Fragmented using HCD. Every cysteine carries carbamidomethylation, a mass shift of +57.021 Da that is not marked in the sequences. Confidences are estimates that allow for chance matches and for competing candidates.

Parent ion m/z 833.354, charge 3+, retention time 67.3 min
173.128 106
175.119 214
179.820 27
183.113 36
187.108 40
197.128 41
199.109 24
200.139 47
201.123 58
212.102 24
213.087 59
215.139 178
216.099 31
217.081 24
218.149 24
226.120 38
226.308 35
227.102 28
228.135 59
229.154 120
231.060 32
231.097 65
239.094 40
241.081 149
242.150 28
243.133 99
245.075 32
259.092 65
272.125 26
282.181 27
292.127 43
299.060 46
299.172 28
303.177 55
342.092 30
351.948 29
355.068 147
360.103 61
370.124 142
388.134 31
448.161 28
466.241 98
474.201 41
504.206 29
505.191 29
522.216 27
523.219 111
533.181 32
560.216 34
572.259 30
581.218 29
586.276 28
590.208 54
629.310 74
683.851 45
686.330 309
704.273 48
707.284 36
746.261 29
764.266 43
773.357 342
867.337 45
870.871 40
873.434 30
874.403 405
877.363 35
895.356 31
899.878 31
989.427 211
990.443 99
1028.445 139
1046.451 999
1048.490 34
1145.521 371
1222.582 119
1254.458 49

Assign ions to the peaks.
175.119 (y1 +R); 303.177 (y2 +Q); 466.241 (y3 +Y); 686.330 (y5 +GY); 773.357 (y6 +S); 874.403 (y7 +T); 989.427 (y8 +D); 1046.451 (y9 +G); 1145.521 (y10 +V); 259.092 (b2 +EE); 388.134 (b3 +E); 1254.458 (b11); 1028.445 (y9-H2O); 241.081 (b2-H2O); 370.124 (b3-H2O); 533.181 (b4-H2O); 590.208 (b5-H2O); 764.266 (b7-H2O); 877.363 (b8-H2O); 231.097 (a2); 173.128 (int SL-CO); 183.113 (int SL-H2O); 201.123 (int SL); 215.139 (int LE-CO); 217.081 (int DT); 231.060 (int DD); 243.133 (int LE); 245.075 (int ED); 272.125 (int VGD); 292.127 (int YQ); 342.092 (int EDD-H2O); 360.103 (int EDD)

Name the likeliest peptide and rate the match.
{"EEEYGSSLEDDVVGDTSGYYQR": "99%"}